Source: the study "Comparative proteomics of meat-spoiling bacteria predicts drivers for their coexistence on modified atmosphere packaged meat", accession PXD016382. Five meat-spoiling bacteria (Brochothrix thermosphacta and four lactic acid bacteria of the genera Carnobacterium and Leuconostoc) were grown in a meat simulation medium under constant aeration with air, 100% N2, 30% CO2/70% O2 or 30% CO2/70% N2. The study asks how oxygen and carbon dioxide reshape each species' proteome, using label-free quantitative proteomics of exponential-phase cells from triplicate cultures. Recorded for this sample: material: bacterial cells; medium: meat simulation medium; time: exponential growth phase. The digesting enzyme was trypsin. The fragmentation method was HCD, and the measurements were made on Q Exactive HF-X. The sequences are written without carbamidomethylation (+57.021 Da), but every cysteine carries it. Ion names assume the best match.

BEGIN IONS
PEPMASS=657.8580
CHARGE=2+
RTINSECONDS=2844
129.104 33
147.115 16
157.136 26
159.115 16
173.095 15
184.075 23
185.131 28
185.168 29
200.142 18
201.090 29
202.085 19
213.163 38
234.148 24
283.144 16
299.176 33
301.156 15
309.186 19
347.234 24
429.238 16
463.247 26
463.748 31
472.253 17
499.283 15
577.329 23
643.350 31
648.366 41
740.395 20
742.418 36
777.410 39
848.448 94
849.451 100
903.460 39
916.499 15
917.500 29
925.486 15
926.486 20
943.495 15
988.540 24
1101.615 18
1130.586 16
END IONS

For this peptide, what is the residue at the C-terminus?
K (lysine).

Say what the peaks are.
{"147.115": "y1 +K", "740.395": "y6", "903.460": "y7 +Y", "1130.586": "y9 +NL", "185.131": "b2 +LA", "299.176": "b3 +N", "129.104": "y1-H2O", "157.136": "a2"}

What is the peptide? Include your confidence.
LANLYEYSITK - high, 98%

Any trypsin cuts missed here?
Count: 0.

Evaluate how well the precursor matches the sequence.
Calculation gives m/z 657.8506, hence an error of +11.2 ppm.

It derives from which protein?
GTP-binding protein (CNY62_11355, A0A1D2LCW5, Brochothrix thermosphacta), residues 242 to 252 (other genes whose proteins hold it: 1).

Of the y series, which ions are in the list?
y1, y6, y7 and y9.